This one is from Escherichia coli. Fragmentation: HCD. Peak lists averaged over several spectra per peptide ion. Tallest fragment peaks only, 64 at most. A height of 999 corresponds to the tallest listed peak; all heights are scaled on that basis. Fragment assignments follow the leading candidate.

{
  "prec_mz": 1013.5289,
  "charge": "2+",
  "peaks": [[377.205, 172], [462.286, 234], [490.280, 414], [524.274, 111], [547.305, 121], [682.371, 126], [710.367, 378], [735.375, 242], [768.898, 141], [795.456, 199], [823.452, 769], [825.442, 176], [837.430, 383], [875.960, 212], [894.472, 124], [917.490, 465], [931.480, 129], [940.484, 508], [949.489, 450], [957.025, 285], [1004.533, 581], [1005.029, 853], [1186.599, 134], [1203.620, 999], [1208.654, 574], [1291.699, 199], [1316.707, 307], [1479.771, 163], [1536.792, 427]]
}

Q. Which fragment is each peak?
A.
377.205  y3
524.274  y4
735.375  y6
1203.620  y10
1316.707  y11
1479.771  y12
1536.792  y13
768.898  y13 2+
837.430  y14 2+
490.280  b4
547.305  b5
710.367  b6
823.452  b7
1291.699  b11
825.442  b14 2+
875.960  b15 2+
940.484  b16 2+
1186.599  y10-NH3
931.480  b16-H2O 2+
462.286  a4
682.371  a6
795.456  a7
1004.533  precursor-H2O 2+
1005.029  precursor-NH3 2+

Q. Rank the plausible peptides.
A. Q(-17.03)KLHGYLPSRQPNFTEK
Certainty: 0.99

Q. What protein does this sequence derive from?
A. Pyruvate dehydrogenase E1 component (aceE, P0AFG8), residues 457 to 473.

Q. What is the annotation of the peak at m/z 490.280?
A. m/z 490.280 represents b4, namely the first 4 residues (QKLH), charge 1+.

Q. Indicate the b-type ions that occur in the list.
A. b4, b5, b6, b7, b11, b14, b15 and b16.